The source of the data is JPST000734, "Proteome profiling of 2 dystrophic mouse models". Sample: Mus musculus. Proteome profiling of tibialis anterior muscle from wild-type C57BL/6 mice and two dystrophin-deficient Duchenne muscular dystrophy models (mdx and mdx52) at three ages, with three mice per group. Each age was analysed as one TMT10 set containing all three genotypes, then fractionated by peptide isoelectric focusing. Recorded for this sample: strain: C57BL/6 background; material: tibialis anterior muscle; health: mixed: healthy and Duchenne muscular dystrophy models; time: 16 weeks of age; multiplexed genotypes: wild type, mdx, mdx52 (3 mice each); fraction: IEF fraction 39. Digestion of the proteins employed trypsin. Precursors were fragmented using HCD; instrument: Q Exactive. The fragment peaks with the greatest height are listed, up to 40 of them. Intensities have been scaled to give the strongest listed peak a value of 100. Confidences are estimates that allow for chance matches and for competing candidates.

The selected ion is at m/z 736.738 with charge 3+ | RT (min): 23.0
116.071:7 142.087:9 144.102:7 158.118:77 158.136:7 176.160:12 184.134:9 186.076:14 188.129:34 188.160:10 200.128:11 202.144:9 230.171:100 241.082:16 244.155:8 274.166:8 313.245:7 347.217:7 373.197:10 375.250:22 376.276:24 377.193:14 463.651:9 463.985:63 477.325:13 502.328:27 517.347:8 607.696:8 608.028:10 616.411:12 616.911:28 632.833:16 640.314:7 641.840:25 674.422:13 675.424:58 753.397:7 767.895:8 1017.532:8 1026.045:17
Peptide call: (ac)-SEESNDDK(tmt)K(tmt)PTTK(tmt)
Confidence: 90%
Monoisotopic mass: 2207.1890 Da
Bond coverage: 4 of 12
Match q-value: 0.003
Source protein: Polyribonucleotide 5'-hydroxyl-kinase Clp1 (Clp1, Q99LI9)
Location: 2-14
Taxon: Mus musculus
Fragment ions: 230.171 (tag ion); 241.082 (b2-H2O); 376.276 (y1); 477.325 (y2); 607.696 (y10+++); 608.028 (y10+++ M+1); 675.424 (y4)